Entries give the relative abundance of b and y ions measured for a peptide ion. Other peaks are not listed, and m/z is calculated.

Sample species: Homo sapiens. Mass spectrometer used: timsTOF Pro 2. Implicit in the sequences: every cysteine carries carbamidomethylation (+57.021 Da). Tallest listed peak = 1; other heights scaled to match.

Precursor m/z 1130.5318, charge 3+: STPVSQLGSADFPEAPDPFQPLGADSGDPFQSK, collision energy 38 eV
389.690;0.07 y7++
606.325;0.54 y5
659.817;1.00 y13++
713.383;0.65 b7
723.847;0.75 y14++
770.404;0.35 b8
857.436;0.55 b9
865.405;0.53 y8
928.473;0.69 b10
1043.500;0.53 b11
1051.469;0.07 y10
1051.987;0.17 y20++
1100.513;0.57 y21++
1108.491;0.14 y11
1190.569;0.46 b12
1267.079;0.44 y24++
1318.627;0.36 y13
1416.664;0.79 b14
1699.781;0.48 b17

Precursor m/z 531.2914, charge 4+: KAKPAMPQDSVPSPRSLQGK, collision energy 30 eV
328.234;0.22 b3
332.193;0.19 y3
362.712;0.30 b7++
425.287;0.31 b4
426.742;0.20 b8++
484.255;0.28 b9++
485.277;0.57 y9++
496.324;0.27 b5
534.812;0.29 y10++
577.305;0.22 b11++
578.328;0.09 y11++
627.365;0.47 b6
635.841;0.54 y12++
669.348;0.29 b13++
688.410;0.18 y6
699.870;0.27 y13++
724.417;0.27 b7
748.397;0.41 y14++
785.463;0.27 y7
813.917;0.15 y15++
872.495;0.37 y8
897.962;0.30 y17++
969.548;1.00 y9
1054.535;0.25 b10
1068.616;0.09 y10
1155.648;0.25 y11
1270.675;0.30 y12

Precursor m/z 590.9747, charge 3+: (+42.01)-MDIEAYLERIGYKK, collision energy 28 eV
289.085;0.26 b2
402.169;0.16 b3
447.264;0.20 y7++
495.293;0.31 y4
503.806;0.20 y8++
531.212;0.20 b4
585.338;0.18 y9++
608.377;0.27 y5
620.856;0.13 y10++
685.377;0.40 y11++
741.919;0.32 y12++
764.478;0.17 y6
765.312;0.14 b6
799.433;1.00 y13++
893.520;0.10 y7

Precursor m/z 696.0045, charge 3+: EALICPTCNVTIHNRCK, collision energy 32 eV
201.087;0.21 b2
314.171;0.55 b3
427.255;0.29 b4
571.298;0.30 y9++
577.287;0.27 y4
587.286;0.38 b5
651.314;0.36 y10++
701.838;0.38 y11++
714.346;0.12 y5
750.364;0.92 y12++
785.386;0.12 b7
827.430;0.22 y6
830.379;1.00 y13++
886.921;0.36 y14++
928.478;0.08 y7
943.463;0.23 y15++
978.982;0.15 y16++
1027.547;0.21 y8
1141.589;0.15 y9
1372.660;0.08 b12

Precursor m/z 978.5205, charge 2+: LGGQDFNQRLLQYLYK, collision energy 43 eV
310.176;0.85 y2
356.193;0.54 b4
423.260;1.00 y3
586.324;0.83 y4
714.382;0.77 y5
940.550;0.52 y7
1016.491;0.68 b9
1242.659;0.98 b11
1338.753;0.49 y10
1646.865;0.87 b14

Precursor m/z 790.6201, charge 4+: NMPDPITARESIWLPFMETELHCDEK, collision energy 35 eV
246.091;0.84 b2
458.170;0.52 b4
551.213;0.21 y4
580.748;0.58 y9++
688.272;0.31 y5
768.329;0.56 y12++
769.355;0.44 b7
801.356;0.26 y6
930.399;0.24 y7
1000.492;1.00 b17++
1031.446;0.61 y8
1115.537;0.25 b19++
1160.489;0.52 y9
1438.598;0.30 y11
1535.651;0.37 y12

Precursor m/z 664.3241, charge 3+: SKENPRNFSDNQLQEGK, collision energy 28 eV
333.177;0.76 y3
766.876;1.00 y13++
816.421;0.17 y7
823.898;0.74 y14++
829.898;0.55 b14++
888.419;0.56 y15++
1018.480;0.67 y9

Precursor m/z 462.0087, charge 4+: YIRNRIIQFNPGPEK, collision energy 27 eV
264.145;0.29 y5++
276.155;0.24 y2
352.204;0.37 b5++
373.208;0.21 y3
408.746;0.33 b6++
430.230;0.72 y4
465.288;0.66 b7++
527.282;0.67 y5
529.317;1.00 b8++
602.851;0.38 b9++
641.325;0.25 y6
659.873;0.29 b10++
703.400;0.18 b5
929.568;0.14 b7
1057.626;0.24 b8

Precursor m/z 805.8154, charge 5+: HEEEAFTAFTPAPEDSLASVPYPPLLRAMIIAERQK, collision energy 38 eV
216.140;0.36 y3++
275.171;0.41 y2
422.677;1.00 b7++
582.254;0.55 b10++
596.231;0.50 b5
743.299;0.46 b6
769.964;0.53 y13++
818.490;0.51 y14++
844.347;0.27 b7
900.022;0.56 y15++
915.384;0.43 b8
948.548;0.47 y16++
972.437;0.21 b18++
1041.598;0.46 y18++
1059.598;0.49 y9
1062.453;0.21 b9
1077.117;0.46 y19++
1133.659;0.48 y20++
1163.500;0.04 b10
1195.545;0.27 b22++
1331.590;0.34 b12
1347.736;0.39 y24++
1482.305;0.04 y27++

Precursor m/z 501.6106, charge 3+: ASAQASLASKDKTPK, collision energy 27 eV
244.166;0.83 y2
429.209;0.52 b5
437.753;0.66 y8++
473.308;0.68 y4
573.330;1.00 y11++
637.359;0.37 y12++
672.878;0.69 y13++
700.362;0.73 b8
716.394;0.78 y14++
803.462;0.32 y7